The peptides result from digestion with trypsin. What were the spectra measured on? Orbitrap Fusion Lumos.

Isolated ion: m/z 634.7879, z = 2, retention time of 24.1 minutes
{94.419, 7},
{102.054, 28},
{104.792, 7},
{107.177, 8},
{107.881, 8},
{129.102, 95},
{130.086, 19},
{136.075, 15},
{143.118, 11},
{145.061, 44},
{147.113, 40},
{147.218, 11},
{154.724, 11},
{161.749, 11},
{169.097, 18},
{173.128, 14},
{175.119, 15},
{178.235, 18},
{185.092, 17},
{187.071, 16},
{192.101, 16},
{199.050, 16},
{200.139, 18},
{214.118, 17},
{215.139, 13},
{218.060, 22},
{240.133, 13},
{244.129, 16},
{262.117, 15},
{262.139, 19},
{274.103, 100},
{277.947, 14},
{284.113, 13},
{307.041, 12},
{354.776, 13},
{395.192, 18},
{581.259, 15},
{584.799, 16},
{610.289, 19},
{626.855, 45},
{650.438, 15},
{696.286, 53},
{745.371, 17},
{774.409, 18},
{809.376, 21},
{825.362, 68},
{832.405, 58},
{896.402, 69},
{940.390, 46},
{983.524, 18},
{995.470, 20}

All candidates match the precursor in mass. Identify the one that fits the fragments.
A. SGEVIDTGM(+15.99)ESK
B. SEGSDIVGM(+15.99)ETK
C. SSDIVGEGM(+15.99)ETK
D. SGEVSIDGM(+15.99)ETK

D, SGEVSIDGM(+15.99)ETK.

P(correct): 99%
Matched peaks: imm(E) = 102.054 | y1-H2O+ = 129.102 | y1-NH3+ = 130.086 | b2+ = 145.061 | y1+ = 147.113 | b3+ = 274.103 | y5+ = 581.259 | y6+ = 696.286 | y7-CH4SO+ = 745.371 | y7+ = 809.376 | y8-CH4SO+ = 832.405 | y8+ = 896.402 | y9+ = 995.470